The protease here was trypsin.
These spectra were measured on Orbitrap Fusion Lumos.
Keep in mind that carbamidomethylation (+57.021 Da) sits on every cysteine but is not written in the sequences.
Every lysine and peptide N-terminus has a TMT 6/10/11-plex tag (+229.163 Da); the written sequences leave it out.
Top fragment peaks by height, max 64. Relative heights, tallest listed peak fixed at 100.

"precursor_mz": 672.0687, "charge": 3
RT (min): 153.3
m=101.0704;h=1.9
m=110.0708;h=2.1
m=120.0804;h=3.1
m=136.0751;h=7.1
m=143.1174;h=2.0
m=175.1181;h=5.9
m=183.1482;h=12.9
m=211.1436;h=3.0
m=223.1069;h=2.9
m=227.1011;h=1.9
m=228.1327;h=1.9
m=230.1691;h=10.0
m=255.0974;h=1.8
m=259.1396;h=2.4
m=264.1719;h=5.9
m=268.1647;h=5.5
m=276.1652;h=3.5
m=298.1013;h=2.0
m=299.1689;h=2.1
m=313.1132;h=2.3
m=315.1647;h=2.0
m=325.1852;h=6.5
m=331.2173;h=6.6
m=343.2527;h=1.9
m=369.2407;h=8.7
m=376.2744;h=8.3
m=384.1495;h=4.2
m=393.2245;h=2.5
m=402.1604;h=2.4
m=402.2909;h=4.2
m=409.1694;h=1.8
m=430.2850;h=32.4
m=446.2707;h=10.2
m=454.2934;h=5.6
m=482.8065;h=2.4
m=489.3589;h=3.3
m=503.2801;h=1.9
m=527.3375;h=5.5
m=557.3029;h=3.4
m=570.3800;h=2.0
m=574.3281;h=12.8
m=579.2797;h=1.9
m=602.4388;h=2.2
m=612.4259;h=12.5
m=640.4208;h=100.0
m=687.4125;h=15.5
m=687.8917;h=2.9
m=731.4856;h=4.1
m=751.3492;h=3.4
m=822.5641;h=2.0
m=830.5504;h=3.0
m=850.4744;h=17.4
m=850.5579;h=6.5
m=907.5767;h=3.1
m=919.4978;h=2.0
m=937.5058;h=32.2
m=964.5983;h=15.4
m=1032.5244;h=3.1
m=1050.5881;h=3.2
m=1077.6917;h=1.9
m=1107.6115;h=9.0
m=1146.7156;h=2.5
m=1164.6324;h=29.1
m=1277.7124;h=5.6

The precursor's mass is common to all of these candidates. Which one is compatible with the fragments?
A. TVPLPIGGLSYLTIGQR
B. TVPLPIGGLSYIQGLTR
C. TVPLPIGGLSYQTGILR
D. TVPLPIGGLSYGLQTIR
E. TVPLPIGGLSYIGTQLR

The answer is TVPLPIGGLSYIQGLTR, option B. b and y ions matched: 18 for A, 20 for B, 17 for C, 17 for D and 18 for E.

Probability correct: 99%
Annotation: 175.1181 (y_1+ +R) | 276.1652 (y_2+ +T) | 446.2707 (y_4+ +GL) | 574.3281 (y_5+ +Q) | 687.4125 (y_6+ +I) | 850.4744 (y_7+ +Y) | 937.5058 (y_8+ +S) | 1050.5881 (y_9+ +L) | 1107.6115 (y_10+ +G) | 1164.6324 (y_11+ +G) | 1277.7124 (y_12+ +I) | 687.8917 (y_13++ +P) | 331.2173 (b_1+ +T) | 430.2850 (b_2+ +V) | 527.3375 (b_3+ +P) | 640.4208 (b_4+ +L) | 850.5579 (b_6+ +PI) | 907.5767 (b_7+ +G) | 964.5983 (b_8+ +G) | 1077.6917 (b_9+ +L) | 259.1396 (y_2-NH3+) | 557.3029 (y_5-NH3+) | 919.4978 (y_8-H2O+) | 402.2909 (a_2+) | 612.4259 (a_4+) | 822.5641 (a_6+) | 183.1482 (PL-CO internal) | 211.1436 (PL internal) | 228.1327 (IGG internal) | 268.1647 (PIG internal) | 299.1689 (IQG internal) | 315.1647 (GGLS internal) | 325.1852 (PIGG internal) | 101.0704 (imm(Q)) | 136.0751 (imm(Y)) | 230.1691 (cleaved tag)